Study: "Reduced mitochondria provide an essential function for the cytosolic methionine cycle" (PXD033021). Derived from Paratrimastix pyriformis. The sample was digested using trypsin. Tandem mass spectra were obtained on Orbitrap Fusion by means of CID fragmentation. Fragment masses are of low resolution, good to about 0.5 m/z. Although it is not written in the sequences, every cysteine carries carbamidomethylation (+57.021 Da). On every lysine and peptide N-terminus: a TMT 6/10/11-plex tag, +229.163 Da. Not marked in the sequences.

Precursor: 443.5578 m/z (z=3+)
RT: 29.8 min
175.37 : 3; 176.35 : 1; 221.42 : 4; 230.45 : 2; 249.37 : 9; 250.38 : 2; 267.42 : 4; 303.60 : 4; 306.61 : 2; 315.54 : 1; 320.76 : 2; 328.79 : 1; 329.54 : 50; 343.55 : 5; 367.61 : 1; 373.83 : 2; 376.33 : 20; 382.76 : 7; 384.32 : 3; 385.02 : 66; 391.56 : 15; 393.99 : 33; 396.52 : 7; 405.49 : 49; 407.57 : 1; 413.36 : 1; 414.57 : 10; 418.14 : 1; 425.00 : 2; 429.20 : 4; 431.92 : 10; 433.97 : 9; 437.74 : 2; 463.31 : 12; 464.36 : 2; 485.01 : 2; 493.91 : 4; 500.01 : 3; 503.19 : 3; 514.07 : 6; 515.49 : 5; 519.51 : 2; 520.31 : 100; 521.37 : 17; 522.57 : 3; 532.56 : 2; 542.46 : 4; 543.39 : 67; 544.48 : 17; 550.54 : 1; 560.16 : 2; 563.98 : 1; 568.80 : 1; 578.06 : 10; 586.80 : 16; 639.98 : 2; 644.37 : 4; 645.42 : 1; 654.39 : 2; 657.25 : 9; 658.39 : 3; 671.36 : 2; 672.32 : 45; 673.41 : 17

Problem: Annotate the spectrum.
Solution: y1 175.37, y5 2+ 329.54, y6 2+ 393.99, b5 2+ 405.49, b2 414.57, b6 2+ 433.97, y3 463.31, y3 13C 464.36, y8 2+ 493.91, b7 2+ 514.07, a3 515.49, y4 520.31, y4 13C 521.37, b3 543.39, b3 13C 544.48, b8 2+ 578.06, y5 657.25, y5 13C 658.39, b4 672.32, b4 13C 673.41

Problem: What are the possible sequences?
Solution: IAEEHGCQR
Confidence in the match: confident, 99%

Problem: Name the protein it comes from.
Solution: Uncharacterized protein (PAPYR_6968, A0ABQ8UDY3), residues 104 to 112.

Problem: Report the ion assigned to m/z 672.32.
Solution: m/z: 672.32 | Ion: b4 | Description: the first 4 residues (IAEE), charge 1+

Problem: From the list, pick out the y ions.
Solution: y1, y3, y4, y5, y6 and y8.

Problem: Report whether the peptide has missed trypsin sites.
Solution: None present.